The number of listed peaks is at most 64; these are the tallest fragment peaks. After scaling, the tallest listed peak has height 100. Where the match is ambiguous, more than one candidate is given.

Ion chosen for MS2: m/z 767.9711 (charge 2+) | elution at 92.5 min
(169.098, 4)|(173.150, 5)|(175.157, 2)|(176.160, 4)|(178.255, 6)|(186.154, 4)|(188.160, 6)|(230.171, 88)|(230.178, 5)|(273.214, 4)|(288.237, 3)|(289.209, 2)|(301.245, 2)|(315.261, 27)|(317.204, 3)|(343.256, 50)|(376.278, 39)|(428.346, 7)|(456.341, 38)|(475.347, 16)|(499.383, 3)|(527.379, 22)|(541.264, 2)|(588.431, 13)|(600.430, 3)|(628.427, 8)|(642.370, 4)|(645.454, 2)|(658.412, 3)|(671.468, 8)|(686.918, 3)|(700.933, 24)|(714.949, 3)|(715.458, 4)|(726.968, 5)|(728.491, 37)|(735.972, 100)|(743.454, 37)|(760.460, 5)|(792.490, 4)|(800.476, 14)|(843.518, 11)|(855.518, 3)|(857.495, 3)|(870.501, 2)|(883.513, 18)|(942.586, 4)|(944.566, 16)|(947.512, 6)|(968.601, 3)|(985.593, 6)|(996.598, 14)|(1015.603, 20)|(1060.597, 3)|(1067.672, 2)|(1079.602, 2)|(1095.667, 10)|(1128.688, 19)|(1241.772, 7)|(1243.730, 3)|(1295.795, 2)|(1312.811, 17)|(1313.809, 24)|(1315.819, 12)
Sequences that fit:
1) [+229.1629]-LLATDGM[+15.9949]LVK[+229.1629] (confidence 99%)
PTMs: a TMT 6/10/11-plex tag on the N-terminus, oxidation on M7 and a TMT 6/10/11-plex tag on K10
Molecular formula: C63[13C]8H125N13[15N]2O19S
Precursor error: +4.6 ppm
Explained intensity: 77%
Protein: Arsenate reductase and related (Dhaf_2269, B8FST9)
Residues: 83-92
Species: Desulfitobacterium hafniense
Measured neutral mass: 1533.928 Da
Residues the ladder does not order: none
Fragment assignments: 376.278 -> y1 | 475.347 -> y2 | 588.431 -> y3 | 792.490 -> y5 | 1079.602 -> y8 | 343.256 -> b1 | 456.341 -> b2 | 527.379 -> b3 | 628.427 -> b4 | 743.454 -> b5 | 800.476 -> b6 | 947.512 -> b7 | 1060.597 -> b8 | 671.468 -> y4-CH4SO | 728.491 -> y5-CH4SO | 843.518 -> y6-CH4SO | 944.566 -> y7-CH4SO | 1015.603 -> y8-CH4SO | 1128.688 -> y9-CH4SO | 883.513 -> b7-CH4SO | 996.598 -> b8-CH4SO | 1095.667 -> b9-CH4SO | 315.261 -> a1 | 428.346 -> a2 | 499.383 -> a3 | 600.430 -> a4 | 715.458 -> a5 | 735.972 -> prec-CH4SO(2+) | 230.171 -> tag ion

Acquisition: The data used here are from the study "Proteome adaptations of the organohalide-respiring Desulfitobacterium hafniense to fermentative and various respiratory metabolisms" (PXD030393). Material from Desulfitobacterium hafniense DCB-2 was analysed. Experimental condition: strain: DCB-2; material: cells; extract: OFF-Gel peptide fraction; fraction: 06. Cleaved with trypsin. Acquisition: HCD on Orbitrap Fusion Lumos.